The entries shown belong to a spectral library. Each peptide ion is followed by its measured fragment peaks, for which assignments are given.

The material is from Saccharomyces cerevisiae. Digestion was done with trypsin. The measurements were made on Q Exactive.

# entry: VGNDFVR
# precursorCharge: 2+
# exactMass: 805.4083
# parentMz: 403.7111
      M/Z       int assignment
   60.045         4
   60.056         1
   66.235         1
   70.029         1
   70.066         8
   72.081       100     imm V
   74.061         3
   84.045         3
   84.081         8
   86.097        23
   87.056         7     imm N
   88.040         6     imm D
  101.071         2
  102.055         1
  110.071         2
  116.071         2
  120.081         9     imm F
  129.102        15        a2
  130.086         4
  136.075         6
  143.081         1
  147.113         5
  157.097        11        b2
  157.133         4
  158.092         1    y1-NH3
  175.119        13        y1
  185.128         2
  187.072         1
  187.144         3
  218.149         1
  234.122         5
  244.166         1
  257.161         3    y2-NH3
  272.172         1
  274.186         5        y2
  288.202         1
  322.185         4
  386.202         2
  421.255        14        y3
  478.277         1
  536.281         6        y4
  547.337         7
  623.278         2
  633.293         2    y5-NH3
  650.324        11        y5
  690.318         5    y6-NH3
  707.345        34        y6
Conf.: near certain, 99%

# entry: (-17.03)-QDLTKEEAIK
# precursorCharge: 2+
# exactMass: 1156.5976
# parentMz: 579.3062
      M/Z       int assignment
   84.045         5        a1
   84.081        58 imm K-NH3
   86.097       100   imm L/I
  122.009         6
  129.102        84    y1-H2O
  130.065         4
  130.086        59    y1-NH3
  136.076         8
  147.113        83        y1
  159.092        17
  170.060         8
  173.128         4
  175.120        14
  187.144         7 internal LT-CO
  204.135         5
  207.026         4
  215.138         5 internal LT
  230.150        10 internal TK
  242.149         5
  255.149        15
  258.145         6 internal KE
  260.197        13        y2
  272.176        18
  275.171         9
  283.142         5
  312.154         7        a3
  321.155         8
  330.129         9 internal EEA
  331.234        10        y3
  340.151         8        b3
  409.734        11     y7 2+
  423.189         6    b4-H2O
  440.213         5
  441.197        16        b4
  458.225        13 internal KEEA
  460.276        12        y4
  466.278        10     y8 2+
  482.264         5
  535.325        11
  543.316         4
  553.300         8
  559.271         8
  562.298         6
  570.302         6 prec-H2O 2+
  571.310        14    y5-H2O
  582.291         7
  589.318        28        y5
  664.326         9
  672.352         8
  680.324         9    b6-H2O
  681.354        13
  698.334        12        b6
  711.329         5
  717.412        30        y6
  794.369        12
  818.460        18        y7
  827.377        15        b7
  858.362        10
  870.418         5        a8
  880.402         8    b8-H2O
  898.418        21        b8
  971.453         4
  983.495         4
 1011.493         5        b9
Conf.: near certain, 99%

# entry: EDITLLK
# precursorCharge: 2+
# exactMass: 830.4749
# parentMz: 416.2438
      M/Z       int assignment
   66.246         1
   69.071         4
   70.066         2
   72.081         2
   74.061         3     imm T
   84.045         5 imm E-H2O
   84.081         6 imm K-NH3
   86.097       100   imm L/I
  102.055         3        a1
  129.102         9    y1-H2O
  130.086         8    y1-NH3
  142.122         5
  147.113        16        y1
  169.134         1
  181.060         4
  187.144        18 internal IT-CO
  197.128         4 internal IT-H2O
  199.071         4
  199.180         1
  204.134         3
  215.139        17 internal IT
  227.066         4    b2-H2O
  251.113         1
  252.097         1
  255.079         1
  260.196        17        y2
  261.155         7
  269.124        11
  310.212         4 internal ITL-H2O
  312.155         5
  328.222         1 internal ITL
  340.149         2    b3-H2O
  344.181         1
  373.281         9        y3
  374.240         8
  423.186         8
  441.198         7    b4-H2O
  474.328        18        y4
  503.282         5
  587.411         4        y5
  616.365        13
  702.438         1        y6
  717.413        12
Conf.: near certain, 99%